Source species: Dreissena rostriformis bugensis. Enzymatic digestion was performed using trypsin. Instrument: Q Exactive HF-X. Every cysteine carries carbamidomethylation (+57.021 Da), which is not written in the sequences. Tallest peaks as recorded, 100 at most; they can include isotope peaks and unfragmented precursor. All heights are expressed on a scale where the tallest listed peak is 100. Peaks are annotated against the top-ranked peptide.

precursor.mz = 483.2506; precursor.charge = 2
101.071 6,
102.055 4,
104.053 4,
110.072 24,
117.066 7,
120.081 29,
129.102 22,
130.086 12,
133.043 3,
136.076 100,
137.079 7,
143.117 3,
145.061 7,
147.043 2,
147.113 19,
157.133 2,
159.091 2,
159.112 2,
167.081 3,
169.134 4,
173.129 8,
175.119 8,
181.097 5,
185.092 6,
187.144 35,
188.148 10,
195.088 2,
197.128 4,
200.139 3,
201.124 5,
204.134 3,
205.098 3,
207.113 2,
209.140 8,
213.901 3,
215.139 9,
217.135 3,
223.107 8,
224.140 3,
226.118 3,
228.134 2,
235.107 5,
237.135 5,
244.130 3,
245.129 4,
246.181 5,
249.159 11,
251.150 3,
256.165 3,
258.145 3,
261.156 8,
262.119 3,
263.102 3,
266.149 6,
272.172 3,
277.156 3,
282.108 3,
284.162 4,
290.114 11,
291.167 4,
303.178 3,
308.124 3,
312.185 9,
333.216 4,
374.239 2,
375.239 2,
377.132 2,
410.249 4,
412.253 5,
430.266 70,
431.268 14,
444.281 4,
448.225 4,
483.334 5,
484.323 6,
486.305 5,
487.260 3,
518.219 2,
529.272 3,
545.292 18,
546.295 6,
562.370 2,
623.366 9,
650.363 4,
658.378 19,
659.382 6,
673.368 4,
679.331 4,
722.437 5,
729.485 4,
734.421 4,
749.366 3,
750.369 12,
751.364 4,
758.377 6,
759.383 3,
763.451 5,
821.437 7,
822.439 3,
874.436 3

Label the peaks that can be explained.
y1 +K at 147.113, y2 +V at 246.181, y3 +S at 333.216, y4 +P at 430.266, y5 +D at 545.292, y6 +L at 658.378, y7 +Y at 821.437, b2 +GS at 145.061, b3 +Y at 308.124, y1-H2O at 129.102, y1-NH3 at 130.086, y4-H2O at 412.253, b3-H2O at 290.114, b5-H2O at 518.219, a2 at 117.066, internal PS-H2O at 167.081, internal PS at 185.092, internal YL-CO at 249.159, internal PSV-H2O at 266.149, internal YL at 277.156, internal PSV at 284.162, Y immonium at 136.076, Y immonium 13C at 137.079, y4 13C at 431.268, y5 13C at 546.295, y6 13C at 659.382, y7 13C at 822.439

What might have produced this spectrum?
GSYLDPSVK
Certainty: very strong
Also possible: -